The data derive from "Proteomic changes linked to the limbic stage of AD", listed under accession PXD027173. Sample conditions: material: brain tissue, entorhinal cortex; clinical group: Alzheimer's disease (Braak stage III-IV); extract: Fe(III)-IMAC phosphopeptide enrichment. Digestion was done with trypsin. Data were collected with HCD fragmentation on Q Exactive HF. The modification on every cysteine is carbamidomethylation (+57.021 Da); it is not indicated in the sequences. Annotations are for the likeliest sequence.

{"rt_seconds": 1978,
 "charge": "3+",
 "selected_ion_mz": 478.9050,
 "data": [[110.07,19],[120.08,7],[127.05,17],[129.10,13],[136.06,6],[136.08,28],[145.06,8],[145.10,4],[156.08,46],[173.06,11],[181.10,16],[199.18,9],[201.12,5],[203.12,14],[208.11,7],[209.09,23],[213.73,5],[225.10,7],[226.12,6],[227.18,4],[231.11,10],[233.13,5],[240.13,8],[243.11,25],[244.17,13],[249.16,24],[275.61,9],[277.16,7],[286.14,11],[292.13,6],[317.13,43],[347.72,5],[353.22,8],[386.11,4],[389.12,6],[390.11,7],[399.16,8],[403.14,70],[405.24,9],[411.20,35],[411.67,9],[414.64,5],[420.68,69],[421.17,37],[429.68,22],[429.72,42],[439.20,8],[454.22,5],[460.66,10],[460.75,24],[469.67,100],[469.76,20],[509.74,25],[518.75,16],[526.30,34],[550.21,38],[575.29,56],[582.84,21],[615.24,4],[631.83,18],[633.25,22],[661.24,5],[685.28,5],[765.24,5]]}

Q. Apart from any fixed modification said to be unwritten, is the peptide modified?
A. Yes, it bears phosphorylation on S7.

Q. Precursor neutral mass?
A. Multiplying (m/z − 1.00728) by 3 gives a neutral mass of 1433.693 Da.

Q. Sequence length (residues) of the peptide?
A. The peptide is 12 residues long.

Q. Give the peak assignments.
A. [(129.10, "y1-18"), (145.06, "a2"), (173.06, "b2"), (244.17, "y2"), (286.14, "b3"), (347.72, "y6-98^2"), (405.24, "y7-98^2"), (454.22, "y7^2"), (469.76, "y8-98^2"), (509.74, "y8-18^2"), (518.75, "y8^2"), (526.30, "y9-98^2"), (575.29, "y9^2"), (582.84, "y10-98^2"), (631.83, "y10^2")]

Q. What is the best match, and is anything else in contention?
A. GDLLEDS(+79.97)PKRPK
Confidence in the match: 99%

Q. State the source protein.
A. Hepatoma-derived growth factor (HDGF, P51858), residues 159 to 170.

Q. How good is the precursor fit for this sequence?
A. By calculation the m/z is 478.9045, which means an error of +1.1 ppm.

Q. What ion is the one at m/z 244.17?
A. It is y2 at m/z 244.17: the last 2 residues (PK), charge 1+.